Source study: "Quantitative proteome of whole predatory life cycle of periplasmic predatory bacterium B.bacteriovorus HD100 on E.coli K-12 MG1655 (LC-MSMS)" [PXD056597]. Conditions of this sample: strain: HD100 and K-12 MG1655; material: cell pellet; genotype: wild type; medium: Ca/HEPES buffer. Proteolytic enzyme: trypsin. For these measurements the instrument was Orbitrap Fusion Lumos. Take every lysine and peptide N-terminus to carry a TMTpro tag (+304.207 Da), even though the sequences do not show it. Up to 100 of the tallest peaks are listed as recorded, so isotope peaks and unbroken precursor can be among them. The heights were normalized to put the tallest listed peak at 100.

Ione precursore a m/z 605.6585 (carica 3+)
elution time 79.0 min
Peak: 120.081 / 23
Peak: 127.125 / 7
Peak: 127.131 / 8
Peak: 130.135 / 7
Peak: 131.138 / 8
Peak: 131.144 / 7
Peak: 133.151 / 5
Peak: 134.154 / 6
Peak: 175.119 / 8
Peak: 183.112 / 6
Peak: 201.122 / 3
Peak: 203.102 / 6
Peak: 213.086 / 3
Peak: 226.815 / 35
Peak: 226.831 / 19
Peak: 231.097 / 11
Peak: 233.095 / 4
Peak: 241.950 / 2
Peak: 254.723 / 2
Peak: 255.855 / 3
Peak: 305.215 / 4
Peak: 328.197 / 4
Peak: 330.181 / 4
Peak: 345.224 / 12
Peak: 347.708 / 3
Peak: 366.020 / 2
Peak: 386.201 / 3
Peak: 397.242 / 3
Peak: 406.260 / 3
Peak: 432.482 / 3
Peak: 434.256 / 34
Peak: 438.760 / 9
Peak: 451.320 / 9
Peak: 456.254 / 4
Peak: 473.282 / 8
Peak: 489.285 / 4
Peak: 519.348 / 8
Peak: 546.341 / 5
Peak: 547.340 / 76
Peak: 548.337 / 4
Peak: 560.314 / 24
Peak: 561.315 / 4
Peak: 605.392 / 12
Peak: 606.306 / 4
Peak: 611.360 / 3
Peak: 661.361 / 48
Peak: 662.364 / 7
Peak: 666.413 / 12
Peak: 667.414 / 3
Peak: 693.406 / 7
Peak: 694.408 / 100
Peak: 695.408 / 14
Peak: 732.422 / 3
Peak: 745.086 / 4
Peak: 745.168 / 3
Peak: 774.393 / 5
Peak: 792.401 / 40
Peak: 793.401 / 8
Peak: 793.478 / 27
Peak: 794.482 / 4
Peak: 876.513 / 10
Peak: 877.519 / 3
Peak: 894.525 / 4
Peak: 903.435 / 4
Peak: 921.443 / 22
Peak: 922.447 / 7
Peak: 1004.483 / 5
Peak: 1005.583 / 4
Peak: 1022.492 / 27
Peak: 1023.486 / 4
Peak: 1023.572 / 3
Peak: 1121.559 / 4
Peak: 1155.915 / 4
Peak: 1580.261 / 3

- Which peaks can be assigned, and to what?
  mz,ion
120.081,immonium F
127.125,reporter ion
127.131,reporter ion
130.135,reporter ion
131.138,reporter ion
131.144,reporter ion
133.151,reporter ion
134.154,reporter ion
175.119,y1
183.112,int VT-H2O
201.122,int VT
203.102,int TE-CO
213.086,int TE-H2O
231.097,int TE
233.095,int MT
305.215,tag ion
328.197,y3-NH3
345.224,y3
386.201,int SQGL
406.260,a1
434.256,b1
456.254,y4-NH3
473.282,y4
519.348,a2
547.340,b2
560.314,y5
561.315,y5 M+1
661.361,y6
662.364,y6 M+1
666.413,a3
667.414,a3 M+1
694.408,b3
695.408,b3 M+1
774.393,y7-H2O
792.401,y7
793.401,y7 M+1
793.478,b4
794.482,b4 M+1
876.513,b5-H2O
877.519,b5-H2O M+1
894.525,b5
903.435,y8-H2O
921.443,y8
922.447,y8 M+1
1004.483,y9-H2O
1022.492,y9
1023.486,y9 M+1
1023.572,b6
1121.559,y10

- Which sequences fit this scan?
  EIFVTEMTSQGLR
Match probability: 0.99